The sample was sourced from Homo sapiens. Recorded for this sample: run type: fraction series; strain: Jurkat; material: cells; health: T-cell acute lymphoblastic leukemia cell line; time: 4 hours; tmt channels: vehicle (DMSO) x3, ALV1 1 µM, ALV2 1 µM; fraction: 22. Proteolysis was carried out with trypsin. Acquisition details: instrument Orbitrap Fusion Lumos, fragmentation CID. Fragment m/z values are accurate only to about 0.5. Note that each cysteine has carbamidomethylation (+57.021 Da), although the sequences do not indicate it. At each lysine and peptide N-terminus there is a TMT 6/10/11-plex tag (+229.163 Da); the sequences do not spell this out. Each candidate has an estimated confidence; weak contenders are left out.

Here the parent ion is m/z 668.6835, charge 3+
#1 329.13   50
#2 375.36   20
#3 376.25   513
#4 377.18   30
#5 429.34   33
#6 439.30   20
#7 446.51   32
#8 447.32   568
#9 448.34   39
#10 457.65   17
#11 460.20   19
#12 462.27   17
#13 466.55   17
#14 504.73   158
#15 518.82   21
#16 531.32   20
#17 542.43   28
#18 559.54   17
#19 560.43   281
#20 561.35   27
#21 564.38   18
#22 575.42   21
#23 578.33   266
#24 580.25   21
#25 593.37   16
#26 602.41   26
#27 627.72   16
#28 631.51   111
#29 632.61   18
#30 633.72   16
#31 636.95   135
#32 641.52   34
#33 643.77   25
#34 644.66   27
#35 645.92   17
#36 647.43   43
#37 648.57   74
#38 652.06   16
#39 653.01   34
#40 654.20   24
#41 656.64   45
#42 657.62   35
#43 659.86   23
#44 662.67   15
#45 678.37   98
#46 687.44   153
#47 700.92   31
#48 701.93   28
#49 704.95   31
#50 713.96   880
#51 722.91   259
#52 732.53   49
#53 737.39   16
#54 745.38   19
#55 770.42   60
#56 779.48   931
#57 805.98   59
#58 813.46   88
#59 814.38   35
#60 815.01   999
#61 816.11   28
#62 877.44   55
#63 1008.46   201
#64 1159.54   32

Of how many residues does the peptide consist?
It contains 15 residues.

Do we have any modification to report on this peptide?
Yes, record oxidation on M1.

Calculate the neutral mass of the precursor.
Result 2003.029 Da; calc: (m/z − 1.00728) × 3.

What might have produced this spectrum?
M(ox)TDGYSGSDLTALAK - almost certain, 99%

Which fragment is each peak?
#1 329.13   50 ?
#2 375.36   20 ?
#3 376.25   513 y1
#4 377.18   30 ?
#5 429.34   33 y2-18
#6 439.30   20 ?
#7 446.51   32 ?
#8 447.32   568 y2
#9 448.34   39 y2 13C
#10 457.65   17 ?
#11 460.20   19 ?
#12 462.27   17 ?
#13 466.55   17 ?
#14 504.73   158 ?
#15 518.82   21 ?
#16 531.32   20 ?
#17 542.43   28 y3-18
#18 559.54   17 ?
#19 560.43   281 y3
#20 561.35   27 y3 13C
#21 564.38   18 ?
#22 575.42   21 ?
#23 578.33   266 ?
#24 580.25   21 b9^2
#25 593.37   16 ?
#26 602.41   26 ?
#27 627.72   16 ?
#28 631.51   111 y4
#29 632.61   18 y4 13C
#30 633.72   16 ?
#31 636.95   135 b10^2
#32 641.52   34 ?
#33 643.77   25 ?
#34 644.66   27 ?
#35 645.92   17 ?
#36 647.43   43 ?
#37 648.57   74 ?
#38 652.06   16 ?
#39 653.01   34 ?
#40 654.20   24 ?
#41 656.64   45 ?
#42 657.62   35 ?
#43 659.86   23 ?
#44 662.67   15 ?
#45 678.37   98 y11^2 or b11-18^2
#46 687.44   153 b11^2
#47 700.92   31 ?
#48 701.93   28 ?
#49 704.95   31 ?
#50 713.96   880 b12-18^2
#51 722.91   259 b12^2
#52 732.53   49 y5
#53 737.39   16 ?
#54 745.38   19 ?
#55 770.42   60 b13-18^2
#56 779.48   931 b13^2
#57 805.98   59 ?
#58 813.46   88 b5
#59 814.38   35 ?
#60 815.01   999 ?
#61 816.11   28 ?
#62 877.44   55 ?
#63 1008.46   201 ?
#64 1159.54   32 b9